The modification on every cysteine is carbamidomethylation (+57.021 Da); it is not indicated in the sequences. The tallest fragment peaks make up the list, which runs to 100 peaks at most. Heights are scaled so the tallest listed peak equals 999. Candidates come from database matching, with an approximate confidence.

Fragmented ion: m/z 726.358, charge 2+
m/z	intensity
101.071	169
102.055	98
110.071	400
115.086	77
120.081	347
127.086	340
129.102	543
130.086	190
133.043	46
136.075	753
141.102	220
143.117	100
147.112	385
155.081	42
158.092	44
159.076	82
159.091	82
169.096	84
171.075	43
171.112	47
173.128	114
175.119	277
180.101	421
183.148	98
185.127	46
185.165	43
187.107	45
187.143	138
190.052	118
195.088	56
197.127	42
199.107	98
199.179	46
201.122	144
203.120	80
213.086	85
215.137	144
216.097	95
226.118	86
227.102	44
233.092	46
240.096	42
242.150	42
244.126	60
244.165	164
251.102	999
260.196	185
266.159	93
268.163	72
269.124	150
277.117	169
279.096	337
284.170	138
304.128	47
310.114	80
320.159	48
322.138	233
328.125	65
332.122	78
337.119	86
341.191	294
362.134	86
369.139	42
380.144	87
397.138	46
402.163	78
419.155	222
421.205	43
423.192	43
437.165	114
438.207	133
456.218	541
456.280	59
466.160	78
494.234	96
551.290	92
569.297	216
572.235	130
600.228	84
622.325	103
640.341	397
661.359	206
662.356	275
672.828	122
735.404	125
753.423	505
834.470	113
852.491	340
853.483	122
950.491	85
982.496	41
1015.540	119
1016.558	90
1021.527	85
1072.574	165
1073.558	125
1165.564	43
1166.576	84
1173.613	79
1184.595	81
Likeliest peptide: DYTGYVLALN[+0.9840]GHK, probability 99%
Mods: deamidation on N10
Formula: C66H98N16O21
Theoretical neutral mass: 1450.7092 Da
Taxon: Homo sapiens
Observed mass: 1450.701 Da
Peak identities: 147.112 = y1 | 284.170 = y2 | 341.191 = y3 | 456.218 = y4 | 569.297 = y5 | 640.341 = y6 | 753.423 = y7 | 852.491 = y8 | 1072.574 = y10 | 1173.613 = y11 | 279.096 = b2 | 380.144 = b3 | 437.165 = b4 | 600.228 = b5 | 129.102 = y1-H2O | 130.086 = y1-NH3 | 266.159 = y2-H2O | 438.207 = y4-H2O | 362.134 = b3-H2O | 419.155 = b4-H2O | 251.102 = a2 | 572.235 = a5 | 159.076 = int TG | 185.127 = int LA | 195.088 = int GH | 304.128 = int YTG-H2O | 310.114 = int N[+0.9840]GH | 320.159 = int GYV | 322.138 = int YTG | 421.205 = int TGYV | 110.071 = immonium H | 136.075 = immonium Y

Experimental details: Taxonomy: Homo sapiens. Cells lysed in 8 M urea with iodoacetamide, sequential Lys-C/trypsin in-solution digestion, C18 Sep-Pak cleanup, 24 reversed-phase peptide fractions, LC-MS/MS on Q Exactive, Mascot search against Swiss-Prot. Sample details: run type: fraction series; strain: HCCLM3; material: cells; health: hepatocellular carcinoma; method: Q Exactive, data-dependent LC-MS/MS. Fragmentation used: HCD.